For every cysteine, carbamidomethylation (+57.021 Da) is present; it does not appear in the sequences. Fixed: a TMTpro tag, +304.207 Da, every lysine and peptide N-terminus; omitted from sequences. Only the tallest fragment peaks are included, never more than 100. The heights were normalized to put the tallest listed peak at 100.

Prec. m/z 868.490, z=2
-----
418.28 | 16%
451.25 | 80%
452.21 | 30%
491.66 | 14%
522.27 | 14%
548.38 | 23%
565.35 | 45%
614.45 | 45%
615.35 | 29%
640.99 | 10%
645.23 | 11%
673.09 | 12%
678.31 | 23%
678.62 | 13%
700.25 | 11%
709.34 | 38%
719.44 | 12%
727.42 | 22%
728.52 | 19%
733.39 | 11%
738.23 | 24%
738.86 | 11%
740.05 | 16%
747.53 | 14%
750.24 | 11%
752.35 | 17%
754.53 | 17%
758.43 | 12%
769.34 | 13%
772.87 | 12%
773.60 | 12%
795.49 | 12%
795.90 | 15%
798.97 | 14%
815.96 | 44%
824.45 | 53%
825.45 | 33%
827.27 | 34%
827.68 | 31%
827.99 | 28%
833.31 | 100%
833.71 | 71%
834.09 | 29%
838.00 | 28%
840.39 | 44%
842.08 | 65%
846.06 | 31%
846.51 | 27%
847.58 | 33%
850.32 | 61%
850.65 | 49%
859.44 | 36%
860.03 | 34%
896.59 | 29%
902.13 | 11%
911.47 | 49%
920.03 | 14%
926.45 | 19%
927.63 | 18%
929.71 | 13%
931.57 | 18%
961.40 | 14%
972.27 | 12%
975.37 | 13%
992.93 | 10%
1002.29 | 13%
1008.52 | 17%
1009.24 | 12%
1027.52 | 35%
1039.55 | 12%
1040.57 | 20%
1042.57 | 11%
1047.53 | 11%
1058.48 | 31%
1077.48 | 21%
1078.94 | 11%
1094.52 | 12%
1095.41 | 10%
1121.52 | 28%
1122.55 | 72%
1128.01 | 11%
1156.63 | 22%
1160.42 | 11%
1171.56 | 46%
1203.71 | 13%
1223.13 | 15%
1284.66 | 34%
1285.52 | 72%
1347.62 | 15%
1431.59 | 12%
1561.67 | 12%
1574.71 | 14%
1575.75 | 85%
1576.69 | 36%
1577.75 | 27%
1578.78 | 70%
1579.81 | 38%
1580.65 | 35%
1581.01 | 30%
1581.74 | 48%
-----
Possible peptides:
1. FQEMAFLNK, 99%
PTMs: only the fixed ones; Calculated mass: 1734.9624 Da; Matched intensity: 25%; Bond coverage: 8 of 8; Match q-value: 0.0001; Protein: DNA gyrase subunit B (gyrB, A0ABY3WC08); Precursor neutral mass: 1734.965 Da; Stretches of unproven order: none
Interpreted peaks:
| m/z | ion |
|---|---|
| 451.25 | y1 |
| 565.35 | y2 |
| 678.31 | y3 |
| 825.45 | y4 |
| 896.59 | y5 |
| 1027.52 | y6 |
| 1156.63 | y7 |
| 1284.66 | y8 |
| 452.21 | b1 |
| 709.34 | b3 |
| 840.39 | b4 |
| 911.47 | b5 |
| 1058.48 | b6 |
| 1171.56 | b7 |
| 1285.52 | b8 |
| 1040.57 | b6-18 |
| 859.44 | parent-18(2+) |

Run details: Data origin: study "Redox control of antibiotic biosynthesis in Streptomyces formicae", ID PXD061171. Taxon: Streptomyces formicae. The sample: material: whole-cell biomass; medium: SFM agar; time: 5 days growth. Enzyme: trypsin. Acquisition details: instrument Orbitrap Eclipse, fragmentation CID. Fragment m/z values are accurate only to about 0.5.